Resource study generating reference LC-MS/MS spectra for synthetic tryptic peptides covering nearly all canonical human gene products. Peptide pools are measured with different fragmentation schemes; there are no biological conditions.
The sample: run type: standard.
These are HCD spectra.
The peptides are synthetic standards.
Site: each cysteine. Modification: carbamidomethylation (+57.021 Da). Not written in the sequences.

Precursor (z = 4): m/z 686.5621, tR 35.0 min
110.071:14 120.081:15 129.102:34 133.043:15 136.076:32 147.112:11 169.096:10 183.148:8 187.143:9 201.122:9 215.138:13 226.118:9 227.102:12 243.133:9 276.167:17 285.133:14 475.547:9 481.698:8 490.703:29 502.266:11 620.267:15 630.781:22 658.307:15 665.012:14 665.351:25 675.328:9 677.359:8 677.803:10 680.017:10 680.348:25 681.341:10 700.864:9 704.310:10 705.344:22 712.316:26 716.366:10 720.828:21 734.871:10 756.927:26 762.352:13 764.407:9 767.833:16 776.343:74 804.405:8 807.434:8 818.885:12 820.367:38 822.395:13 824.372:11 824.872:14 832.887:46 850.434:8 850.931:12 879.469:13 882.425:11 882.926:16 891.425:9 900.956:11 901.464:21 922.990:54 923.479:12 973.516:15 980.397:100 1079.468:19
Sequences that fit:
1) FHALSGKNMCNYQLVCDSDENLK, high, 90%
Mods: only the fixed ones
Precursor error: -0.3 ppm
Order not shown by the fragments: F1-H2, A3-N11, S18-L22
Explained peaks: 980.397 [y8] | 776.343 [b13^2] | 832.887 [b14^2] | 820.367 [y7] | 129.102 [y1-H2O] | 136.076 [imm(Y)] | 490.703 [y8^2] | 712.316 [b12^2] | 630.781 [b11^2] | 705.344 [y6] | 1079.468 [y9] | 767.833 [b13-NH3^2] | 882.926 [b15^2+i] | 120.081 [imm(F)] | 133.043 [imm(C(cam))] | 285.133 [b2] | 824.872 [b14-NH3^2+i] | 110.071 [imm(H)] | 882.425 [b15^2] | 147.112 [y1] | 824.372 [b14-NH3^2] | 201.122 [int(LS)] | 481.698 [y8-H2O^2]